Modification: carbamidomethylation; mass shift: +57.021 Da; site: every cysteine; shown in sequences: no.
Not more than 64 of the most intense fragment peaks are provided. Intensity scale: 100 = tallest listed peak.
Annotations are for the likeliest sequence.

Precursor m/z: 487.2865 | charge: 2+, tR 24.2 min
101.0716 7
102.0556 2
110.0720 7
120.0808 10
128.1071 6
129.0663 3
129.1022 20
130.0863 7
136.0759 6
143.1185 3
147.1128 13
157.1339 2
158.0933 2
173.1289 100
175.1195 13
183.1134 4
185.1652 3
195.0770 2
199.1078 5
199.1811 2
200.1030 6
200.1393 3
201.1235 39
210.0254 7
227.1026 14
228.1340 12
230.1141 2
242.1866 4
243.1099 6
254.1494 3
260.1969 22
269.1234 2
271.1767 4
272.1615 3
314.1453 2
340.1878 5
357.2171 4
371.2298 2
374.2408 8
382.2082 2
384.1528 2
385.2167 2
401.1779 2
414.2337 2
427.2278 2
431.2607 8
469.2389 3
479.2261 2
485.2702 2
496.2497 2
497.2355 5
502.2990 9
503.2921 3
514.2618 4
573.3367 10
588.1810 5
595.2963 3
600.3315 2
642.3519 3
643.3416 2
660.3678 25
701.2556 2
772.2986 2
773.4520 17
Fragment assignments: {"147.1128": "y1", "260.1969": "y2", "374.2408": "y3", "431.2607": "y4", "502.2990": "y5", "573.3367": "y6", "660.3678": "y7", "773.4520": "y8", "201.1235": "b2", "600.3315": "b7", "129.1022": "y1-H2O", "130.0863": "y1-NH3", "242.1866": "y2-H2O", "357.2171": "y3-NH3", "414.2337": "y4-NH3", "485.2702": "y5-NH3", "642.3519": "y7-H2O", "643.3416": "y7-NH3", "183.1134": "b2-H2O", "173.1289": "a2", "101.0716": "int AG-CO", "129.0663": "int AG", "200.1030": "int AAG", "200.1393": "int NL-CO", "228.1340": "int NL", "230.1141": "int SAA", "243.1099": "int AGN", "254.1494": "int ISA-H2O", "272.1615": "int ISA", "314.1453": "int AAGN", "371.2298": "int VISA"}
Candidate sequences:
1) TVISAAGNLK (0.99)
Mods: none
Formula: C42H76N12O14
Explained intensity: 72%
Bonds covered: 8 of 9
Organism: Homo sapiens
Measured neutral mass: 972.558 Da
Order taken from the database: T1-V2

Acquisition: Organism of origin: Homo sapiens. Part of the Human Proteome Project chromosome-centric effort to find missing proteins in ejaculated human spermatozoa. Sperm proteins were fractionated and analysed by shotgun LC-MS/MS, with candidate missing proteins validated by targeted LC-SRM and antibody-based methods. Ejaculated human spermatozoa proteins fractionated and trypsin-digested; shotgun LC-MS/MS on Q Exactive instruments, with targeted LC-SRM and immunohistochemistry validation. Proteins were subjected to digestion with trypsin. Fragmentation by HCD.